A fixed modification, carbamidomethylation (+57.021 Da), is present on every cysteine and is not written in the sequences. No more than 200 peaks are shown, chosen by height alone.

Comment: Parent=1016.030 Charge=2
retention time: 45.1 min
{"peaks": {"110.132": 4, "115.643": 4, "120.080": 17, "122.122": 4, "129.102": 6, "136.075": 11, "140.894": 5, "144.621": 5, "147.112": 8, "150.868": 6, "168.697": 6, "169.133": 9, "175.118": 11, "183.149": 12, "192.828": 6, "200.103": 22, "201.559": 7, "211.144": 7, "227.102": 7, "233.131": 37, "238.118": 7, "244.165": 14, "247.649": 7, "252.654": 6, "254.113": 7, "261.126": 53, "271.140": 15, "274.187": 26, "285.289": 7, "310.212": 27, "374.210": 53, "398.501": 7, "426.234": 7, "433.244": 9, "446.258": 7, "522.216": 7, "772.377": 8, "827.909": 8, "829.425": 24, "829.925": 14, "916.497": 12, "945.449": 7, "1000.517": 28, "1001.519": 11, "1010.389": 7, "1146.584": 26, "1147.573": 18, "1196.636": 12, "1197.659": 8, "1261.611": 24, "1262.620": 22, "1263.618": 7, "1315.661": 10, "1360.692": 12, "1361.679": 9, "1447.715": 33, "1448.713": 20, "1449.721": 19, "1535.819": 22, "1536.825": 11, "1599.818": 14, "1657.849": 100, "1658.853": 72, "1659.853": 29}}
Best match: M(+15.99)ILPISVDETVTQHIYR
Conf.: very strong, 99%
Competing matches: n/a
Formula: C90H147N23O28S
Monoisotopic mass: 2030.0507 Da
Bonds covered: 8 of 16
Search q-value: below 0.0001
Neutral mass: 2030.045 Da
Fragment annotation:
y(1)	175.118
y(7)	916.497
y(9)	1146.584
y(10)	1261.611
y(11)	1360.692
y(12)	1447.715
y(14)	1657.849
y(14)(2+)	829.425
b(2)	261.126
b(3)	374.210
y(8)-NH3	1000.517
b(3)-CH4SO	310.212
a(2)	233.131
int(LP-CO)	183.149
int(LP)	211.144
immonium Y	136.075
y(14)(2+) isotope	829.925
y(8)-NH3 isotope	1001.519
y(10) isotope	1262.620
y(10) 2nd isotope	1263.618
y(12) isotope	1448.713
y(12) 2nd isotope	1449.721
y(14) isotope	1658.853
y(14) 2nd isotope	1659.853

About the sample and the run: Origin (species): Prevotella intermedia ATCC 25611 = DSM 20706. Sample conditions: strain: ATCC 25611. Proteins were subjected to digestion with trypsin. Instrument | Orbitrap Fusion Lumos.